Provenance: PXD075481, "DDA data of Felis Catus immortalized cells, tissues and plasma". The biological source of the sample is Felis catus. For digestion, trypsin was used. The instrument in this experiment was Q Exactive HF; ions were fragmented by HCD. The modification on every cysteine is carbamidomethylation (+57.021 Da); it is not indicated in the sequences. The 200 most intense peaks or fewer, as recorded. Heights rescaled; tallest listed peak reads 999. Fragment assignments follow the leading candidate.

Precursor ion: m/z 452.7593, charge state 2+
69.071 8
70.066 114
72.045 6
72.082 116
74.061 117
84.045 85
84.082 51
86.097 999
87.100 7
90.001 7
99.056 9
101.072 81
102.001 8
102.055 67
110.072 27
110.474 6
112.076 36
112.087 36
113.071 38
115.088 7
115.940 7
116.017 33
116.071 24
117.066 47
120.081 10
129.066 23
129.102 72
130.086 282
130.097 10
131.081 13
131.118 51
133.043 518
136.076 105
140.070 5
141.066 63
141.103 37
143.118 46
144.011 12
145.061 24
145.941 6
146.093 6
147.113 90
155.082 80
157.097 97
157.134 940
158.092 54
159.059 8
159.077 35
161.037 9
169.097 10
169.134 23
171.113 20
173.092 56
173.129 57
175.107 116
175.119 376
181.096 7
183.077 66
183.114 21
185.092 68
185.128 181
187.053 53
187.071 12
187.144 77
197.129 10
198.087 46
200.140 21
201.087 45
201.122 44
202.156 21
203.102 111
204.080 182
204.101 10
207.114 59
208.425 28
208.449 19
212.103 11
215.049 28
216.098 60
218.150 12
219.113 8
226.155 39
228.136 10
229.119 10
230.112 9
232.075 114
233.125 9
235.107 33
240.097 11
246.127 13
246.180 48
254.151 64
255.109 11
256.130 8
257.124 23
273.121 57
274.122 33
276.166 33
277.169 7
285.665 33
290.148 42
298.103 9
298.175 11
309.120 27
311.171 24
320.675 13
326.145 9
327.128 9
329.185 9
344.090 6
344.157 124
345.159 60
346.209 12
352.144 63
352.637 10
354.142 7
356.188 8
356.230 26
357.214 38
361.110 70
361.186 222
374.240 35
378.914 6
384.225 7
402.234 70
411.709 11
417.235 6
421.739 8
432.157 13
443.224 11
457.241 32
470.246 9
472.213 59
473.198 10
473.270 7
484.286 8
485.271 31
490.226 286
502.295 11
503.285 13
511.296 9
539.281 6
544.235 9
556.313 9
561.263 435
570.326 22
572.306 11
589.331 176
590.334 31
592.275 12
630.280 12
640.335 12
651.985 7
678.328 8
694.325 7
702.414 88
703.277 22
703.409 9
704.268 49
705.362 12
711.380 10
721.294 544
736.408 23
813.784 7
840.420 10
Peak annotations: 147.113 is y1; 246.180 is y2; 374.240 is y3; 502.295 is y4; 589.331 is y5; 702.414 is y6; 402.234 is y7²⁺; 203.102 is b2; 129.102 is y1-H2O; 130.086 is y1-NH3; 356.230 is y3-H2O; 357.214 is y3-NH3; 484.286 is y4-H2O; 485.271 is y4-NH3; 572.306 is y5-NH3; 185.092 is b2-H2O; 298.175 is b3-H2O; 74.061 is a1; 175.107 is a2; 326.145 is internal-SQQ-H2O; 344.157 is internal-SQQ; 443.224 is internal-SQQV; 457.241 is internal-ISQQ; 72.082 is imm(V); 84.045 is imm(Q-NH3); 84.082 is imm(K-NH3); 86.097 is imm(L/I); 101.072 is imm(Q); 87.100 is imm(L/I)+i; 590.334 is y5+i
Potential peptides:
* TTISQQVK, probability 99%
Molecular formula: C38H69N11O14 | Theoretical neutral mass: 903.5025 Da | Precursor mass error: +1.7 ppm | Intensity explained: 30% | Cleavages seen: 7 of 7 | From protein: Vesicle-fusing ATPase (NSF, A0ABI7Y1H0) | Protein positions: 794-801 | Organism: Felis catus | Order not fixed by the main ion series: none
Likely also present: ALCAEADR, 2+, precursor 453.21. Ions: 175.119 is y1; 185.128 is b2; 290.148 is y2; 345.159 is b3; 361.186 is y3; 490.226 is y4; 561.263 is y5; 721.294 is y6